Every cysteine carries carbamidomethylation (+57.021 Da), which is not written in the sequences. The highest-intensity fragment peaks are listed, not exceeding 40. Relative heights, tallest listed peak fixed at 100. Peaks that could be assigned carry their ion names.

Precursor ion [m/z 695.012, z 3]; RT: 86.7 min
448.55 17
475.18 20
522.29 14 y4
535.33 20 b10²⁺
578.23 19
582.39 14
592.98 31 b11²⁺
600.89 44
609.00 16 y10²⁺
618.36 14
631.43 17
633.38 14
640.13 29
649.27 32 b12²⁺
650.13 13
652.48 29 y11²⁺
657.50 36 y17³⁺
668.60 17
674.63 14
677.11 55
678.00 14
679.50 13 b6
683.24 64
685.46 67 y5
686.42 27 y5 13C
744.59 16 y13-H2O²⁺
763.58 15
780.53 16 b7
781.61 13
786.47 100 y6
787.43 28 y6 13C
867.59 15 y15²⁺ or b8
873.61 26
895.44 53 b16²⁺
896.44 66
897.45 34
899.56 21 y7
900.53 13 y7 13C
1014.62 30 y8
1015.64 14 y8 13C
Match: LVHEVTTSN[Deamidated]SDLTYVEFK (90%)
PTMs: deamidation on N9 | Molecular formula: C93H143N21O33 | Cleavages seen: 10 of 17 | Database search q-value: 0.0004 | Protein's organism: Bacillus subtilis | Neutral mass: 2082.014 Da

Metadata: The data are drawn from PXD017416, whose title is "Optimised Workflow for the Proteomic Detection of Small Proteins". Taxonomy: Bacillus subtilis subsp. subtilis str. 168. Experimental condition: strain: 168 trp+; material: cells; extract: trypsin digest; method: LTQ Orbitrap Elite, CID. Peptides were generated by digestion with trypsin. The spectra were recorded with CID fragmentation. Fragment m/z values are accurate only to about 0.5.